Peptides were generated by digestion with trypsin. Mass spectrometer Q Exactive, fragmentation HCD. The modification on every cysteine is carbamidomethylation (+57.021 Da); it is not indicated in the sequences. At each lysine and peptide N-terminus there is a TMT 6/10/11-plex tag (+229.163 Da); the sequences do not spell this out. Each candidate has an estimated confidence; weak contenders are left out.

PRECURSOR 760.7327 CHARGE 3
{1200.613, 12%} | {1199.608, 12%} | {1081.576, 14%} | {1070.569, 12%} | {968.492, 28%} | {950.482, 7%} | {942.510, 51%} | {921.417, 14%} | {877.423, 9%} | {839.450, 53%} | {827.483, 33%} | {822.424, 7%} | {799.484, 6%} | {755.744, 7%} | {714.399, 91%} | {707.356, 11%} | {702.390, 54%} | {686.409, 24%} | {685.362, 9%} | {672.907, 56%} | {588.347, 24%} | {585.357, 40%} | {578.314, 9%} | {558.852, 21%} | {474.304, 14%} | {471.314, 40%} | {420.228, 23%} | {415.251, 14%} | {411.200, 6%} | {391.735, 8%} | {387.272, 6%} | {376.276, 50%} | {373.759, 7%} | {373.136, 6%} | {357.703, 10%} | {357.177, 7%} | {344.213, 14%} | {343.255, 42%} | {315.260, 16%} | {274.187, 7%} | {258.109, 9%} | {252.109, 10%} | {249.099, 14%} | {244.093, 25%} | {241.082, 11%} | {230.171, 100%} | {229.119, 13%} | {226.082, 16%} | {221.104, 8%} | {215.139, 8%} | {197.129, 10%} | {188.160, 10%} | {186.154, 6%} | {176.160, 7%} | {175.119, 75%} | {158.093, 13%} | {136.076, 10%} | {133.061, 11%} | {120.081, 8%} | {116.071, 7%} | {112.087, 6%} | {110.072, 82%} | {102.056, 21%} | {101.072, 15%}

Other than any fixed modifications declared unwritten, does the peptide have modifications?
No reportable modification.

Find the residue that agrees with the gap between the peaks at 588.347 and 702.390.
The step is 114.043; asparagine (N) has residue mass 114.043 and matches it.

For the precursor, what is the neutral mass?
From (m/z − 1.00728) × 3 we get 2279.176 Da.

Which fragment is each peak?
ion	m/z
imm Q	101.072
imm E	102.056
imm H	110.072
imm R-NH3	112.087
y1-NH3	158.093
y1	175.119
int NE-H2O	226.082
int ID	229.119
tag ion	230.171
int NE	244.093
int HN	252.109
int QE	258.109
y2	274.187
a1	315.260
b1	343.255
int NEI	357.177
int DQE	373.136
y3	387.272
y7^2+	420.228
b2	471.314
y4	474.304
b3	585.357
y5	588.347
y6-NH3	685.362
y6	702.390
b4	714.399
a5	799.484
y7-NH3	822.424
b5	827.483
y7	839.450
b6	942.510
y8-H2O	950.482
y8	968.492
b7	1070.569
y9	1081.576
b8	1199.608
b8 isotope	1200.613

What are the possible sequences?
LQNEIDQELEHNNSLVR
Assignment confidence: high, 99%
Runners-up: -

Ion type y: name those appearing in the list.
y1, y2, y3, y4, y5, y6, y7, y8 and y9.

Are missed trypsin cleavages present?
Missed cleavages: none.

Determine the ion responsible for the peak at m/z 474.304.
The peak at m/z 474.304 is assigned to y4, which represents the last 4 residues (SLVR), charge 1+.

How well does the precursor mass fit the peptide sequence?
Referenced to the computed m/z of 760.7309, the error is +2.4 ppm.